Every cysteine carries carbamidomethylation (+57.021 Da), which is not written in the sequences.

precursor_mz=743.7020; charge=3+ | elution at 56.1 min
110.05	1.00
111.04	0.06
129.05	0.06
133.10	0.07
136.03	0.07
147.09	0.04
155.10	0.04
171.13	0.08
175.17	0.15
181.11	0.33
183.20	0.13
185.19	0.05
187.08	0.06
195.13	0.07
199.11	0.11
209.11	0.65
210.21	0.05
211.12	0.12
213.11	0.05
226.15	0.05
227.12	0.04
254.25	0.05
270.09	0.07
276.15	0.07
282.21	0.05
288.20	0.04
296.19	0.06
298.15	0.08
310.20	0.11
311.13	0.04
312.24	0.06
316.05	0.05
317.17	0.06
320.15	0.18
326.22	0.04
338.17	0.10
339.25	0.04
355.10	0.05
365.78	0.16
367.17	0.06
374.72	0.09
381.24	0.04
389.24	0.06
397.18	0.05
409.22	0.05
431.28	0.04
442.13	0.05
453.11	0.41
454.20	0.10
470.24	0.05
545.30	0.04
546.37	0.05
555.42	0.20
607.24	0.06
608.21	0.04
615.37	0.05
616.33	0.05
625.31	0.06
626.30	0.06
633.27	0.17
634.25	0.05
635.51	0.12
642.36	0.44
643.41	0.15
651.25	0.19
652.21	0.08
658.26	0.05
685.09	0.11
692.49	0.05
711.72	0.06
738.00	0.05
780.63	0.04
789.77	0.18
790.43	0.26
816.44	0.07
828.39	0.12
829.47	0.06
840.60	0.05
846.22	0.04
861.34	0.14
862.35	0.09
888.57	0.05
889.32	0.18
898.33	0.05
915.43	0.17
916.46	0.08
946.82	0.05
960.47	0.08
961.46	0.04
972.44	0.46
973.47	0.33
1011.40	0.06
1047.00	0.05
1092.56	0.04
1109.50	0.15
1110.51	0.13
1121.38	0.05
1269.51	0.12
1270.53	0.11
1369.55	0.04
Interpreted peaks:
* 175.17 = y1
* 276.15 = y2
* 389.24 = y3
* 545.30 = y5
* 642.36 = y6
* 828.39 = y7
* 915.43 = y8
* 972.44 = y9
* 1109.50 = y10
* 555.42 = y10^2
* 1269.51 = y11
* 635.51 = y11^2
* 685.09 = y12^2
* 789.77 = y14^2
* 840.60 = y15^2
* 889.32 = y16^2
* 209.11 = b2
* 338.17 = b3
* 453.11 = b4
* 651.25 = b6
* 374.72 = b7^2
* 861.34 = b8
* 960.47 = b9
* 470.24 = y4-H2O
* 320.15 = b3-H2O
* 633.27 = b6-H2O
* 181.11 = a2
* 110.05 = immonium H
* 454.20 = b4 13C
* 634.25 = b6-H2O 13C
* 643.41 = y6 13C
* 652.21 = b6 13C
* 829.47 = y7 13C
* 862.35 = b8 13C
* 916.46 = y8 13C
* 961.46 = b9 13C
* 973.47 = y9 13C
* 1110.51 = y10 13C
* 1270.53 = y11 13C
Suggested sequence: HAEDPTPIVCHGSWPGVITR
Confidence in the match: almost certain
Alternative assignments: n/a
PTMs: only the fixed ones | Formula: C98H149N29O29S | Calculated mass: 2228.0797 Da | Mass error: +2.0 ppm | Explained intensity: 66% | Bond coverage: 17 of 19 | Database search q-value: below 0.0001 | Observed mass: 2228.084 Da | Order taken from the database: H1-A2, G16-V17

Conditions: Organism(s): Salmonella phage SPN3US. Sample conditions: material: cells; medium: M9CA medium with glucose. Proteolytic enzyme: trypsin. The experiment used Orbitrap Fusion Lumos as its mass spectrometer. Fragments were measured at unit resolution, so match them within 0.5 m/z.